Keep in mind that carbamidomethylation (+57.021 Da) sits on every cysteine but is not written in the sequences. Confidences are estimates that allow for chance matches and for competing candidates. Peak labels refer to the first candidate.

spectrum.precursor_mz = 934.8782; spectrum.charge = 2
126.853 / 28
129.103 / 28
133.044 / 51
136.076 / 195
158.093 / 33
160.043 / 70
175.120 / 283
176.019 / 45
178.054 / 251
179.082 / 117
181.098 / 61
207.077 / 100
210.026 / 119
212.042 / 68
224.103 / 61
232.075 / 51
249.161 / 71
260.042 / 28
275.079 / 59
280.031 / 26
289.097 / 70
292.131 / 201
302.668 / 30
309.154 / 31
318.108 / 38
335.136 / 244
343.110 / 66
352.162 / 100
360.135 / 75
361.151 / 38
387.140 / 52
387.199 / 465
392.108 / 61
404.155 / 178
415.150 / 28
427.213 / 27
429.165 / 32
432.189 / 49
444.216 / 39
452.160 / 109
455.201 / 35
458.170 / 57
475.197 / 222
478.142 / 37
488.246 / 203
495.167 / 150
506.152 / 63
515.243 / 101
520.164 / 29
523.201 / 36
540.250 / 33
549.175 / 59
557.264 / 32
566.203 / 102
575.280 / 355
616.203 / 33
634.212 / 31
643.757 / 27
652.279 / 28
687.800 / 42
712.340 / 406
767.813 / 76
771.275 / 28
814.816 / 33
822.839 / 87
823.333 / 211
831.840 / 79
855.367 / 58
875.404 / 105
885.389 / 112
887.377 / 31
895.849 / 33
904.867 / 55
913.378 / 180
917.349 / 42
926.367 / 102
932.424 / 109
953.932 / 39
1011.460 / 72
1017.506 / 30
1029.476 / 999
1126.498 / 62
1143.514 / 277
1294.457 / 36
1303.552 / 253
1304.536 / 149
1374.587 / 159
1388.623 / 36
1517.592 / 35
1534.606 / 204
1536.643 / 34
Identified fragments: y1 +R at 175.12, y3 +PD at 387.20, y4 +T at 488.25, y5 +S at 575.28, y6 +H at 712.34, y7 +Y at 875.40, y8 +G at 932.42, y9 +P at 1029.48, y9^2 at 515.24, y10 +N at 1143.51, y11 +C at 1303.55, y11^2 at 652.28, y12 +A at 1374.59, y12^2 at 687.80, y13 +C at 1534.61, y13^2 at 767.81, y14^2 +Q at 831.84, b1 +(carb)-Y at 207.08, b2 +Q at 335.14, b3 +C at 495.17, b4 +A at 566.20, y1-NH3 at 158.09, y5-H2O at 557.26, y9-H2O at 1011.46, y10-NH3 at 1126.50, y13-NH3 at 1517.59, y14-H2O^2 at 822.84, y14-NH3^2 at 823.33, b2-NH3 at 318.11, b3-NH3 at 478.14, b4-NH3 at 549.18, a1 at 179.08, prec-NH3^2 at 926.37, CA internal at 232.08, QC internal at 289.10, QCA internal at 360.14, CAC internal at 392.11, NPGY internal at 432.19, PGYH internal at 455.20, CACN internal at 506.15, QCAC internal at 520.16, C(cam) immonium at 133.04, Y immonium at 136.08
Best candidate: (carb)-YQCACNPGYHSTPDR
Certainty: very likely
PTMs: carbamylation on the N-terminus; Molecular formula: C76H109N25O27S2; Precursor mass error: +2.8 ppm; Explained intensity: 66%; Bonds covered: 13 of 14; Source protein: Fibrillin-1 (FBN1, P35555); Residues: 1178-1192; Species: Homo sapiens; Observed mass: 1867.742 Da; Order not shown by the fragments: P13-D14

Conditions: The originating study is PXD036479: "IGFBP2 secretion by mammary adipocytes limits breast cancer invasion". The sample comes from Homo sapiens. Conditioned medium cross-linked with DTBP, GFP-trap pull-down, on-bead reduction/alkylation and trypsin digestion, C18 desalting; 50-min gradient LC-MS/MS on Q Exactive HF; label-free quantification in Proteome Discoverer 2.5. Recorded for this sample: material: conditioned medium; extract: GFP-trap immunoprecipitation after DTBP cross-linking. Protein cleavage by trypsin. Acquired on Q Exactive HF with HCD.